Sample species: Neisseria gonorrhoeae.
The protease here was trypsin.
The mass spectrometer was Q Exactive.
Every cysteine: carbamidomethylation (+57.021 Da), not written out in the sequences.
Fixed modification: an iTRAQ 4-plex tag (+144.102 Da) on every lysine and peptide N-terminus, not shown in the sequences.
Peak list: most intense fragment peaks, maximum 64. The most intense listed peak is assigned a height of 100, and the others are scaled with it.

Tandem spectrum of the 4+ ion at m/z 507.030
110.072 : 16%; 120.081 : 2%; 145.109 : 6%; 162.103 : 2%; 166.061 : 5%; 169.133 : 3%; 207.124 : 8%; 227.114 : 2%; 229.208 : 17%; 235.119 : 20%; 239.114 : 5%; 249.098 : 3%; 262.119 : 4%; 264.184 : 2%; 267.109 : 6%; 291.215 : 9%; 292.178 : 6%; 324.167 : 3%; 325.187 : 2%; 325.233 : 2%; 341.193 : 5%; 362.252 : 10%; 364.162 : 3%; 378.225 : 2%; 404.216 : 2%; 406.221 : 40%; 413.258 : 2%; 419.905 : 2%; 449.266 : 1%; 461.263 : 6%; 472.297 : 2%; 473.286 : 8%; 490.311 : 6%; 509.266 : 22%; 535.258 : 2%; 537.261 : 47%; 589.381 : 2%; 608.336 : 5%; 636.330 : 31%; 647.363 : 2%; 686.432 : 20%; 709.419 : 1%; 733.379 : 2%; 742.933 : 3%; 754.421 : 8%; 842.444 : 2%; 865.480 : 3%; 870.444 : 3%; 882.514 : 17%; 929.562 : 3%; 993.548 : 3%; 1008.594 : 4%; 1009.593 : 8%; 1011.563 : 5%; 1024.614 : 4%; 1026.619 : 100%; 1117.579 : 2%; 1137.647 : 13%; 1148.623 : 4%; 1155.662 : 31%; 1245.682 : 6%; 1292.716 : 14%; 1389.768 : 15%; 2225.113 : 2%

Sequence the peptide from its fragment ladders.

The precursor's neutral mass is 2024.091 Da, given m/z 507.030 and charge 4+.

With water plus a proton (19.018) as the starting point, the y ladder from the C-terminus reads:
y1 291.215: +272.197 = K(+144.10)
y2 362.252: +71.037 = A
y3 490.311: +128.059 = Q
y4 589.381: +99.070 = V
y5 686.432: +97.051 = P
y7 929.562: +243.130 = perhaps R + S (order unknown)
y8 1026.619: +97.057 = P
y9 1155.662: +129.043 = E
y10 1292.716: +137.054 = H
y11 1389.768: +97.052 = P
Delta (MH+ - last y): 635.33 = an unassigned stretch

Reading from the N-terminal end, the b series starts at a proton (1.007):
b1 292.178: +291.171 = F with the terminal +144.10
b2 406.221: +114.043 = N
b3 537.261: +131.040 = M
b4 636.330: +99.069 = V
b5 733.379: +97.049 = P
b6 870.444: +137.065 = H

So far the sequence reads FNMVPHEP[gap 243.130]PVQAK, with masses in place of the unread parts.

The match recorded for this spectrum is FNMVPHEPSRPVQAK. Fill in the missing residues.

243.130 Da is SR, whose residues add up to 243.133.
Calculated mass 2024.087 Da; observed 2024.091 Da.

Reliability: 99%
Identified fragments: 110.07: immonium H; 120.08: immonium F; 145.11: cleaved tag; 207.12: int PH-CO; 235.12: int PH; 239.11: int HE-CO; 249.10: int HE-H2O; 264.18: a1; 267.11: int HE; 291.22: y1; 292.18: b1; 325.19: int PVQ; 341.19: int PSR; 362.25: y2; 364.16: int PHE; 378.23: a2; 406.22: b2; 413.26: y6-NH3^2+; 472.30: y3-H2O; 473.29: y3-NH3; 490.31: y3; 509.27: a3; 537.26: b3; 589.38: y4; 608.34: a4; 636.33: b4; 686.43: y5; 733.38: b5; 842.44: a6; 870.44: b6; 929.56: y7; 1009.59: y8-NH3; 1026.62: y8; 1137.65: y9-H2O; 1155.66: y9; 1292.72: y10; 1389.77: y11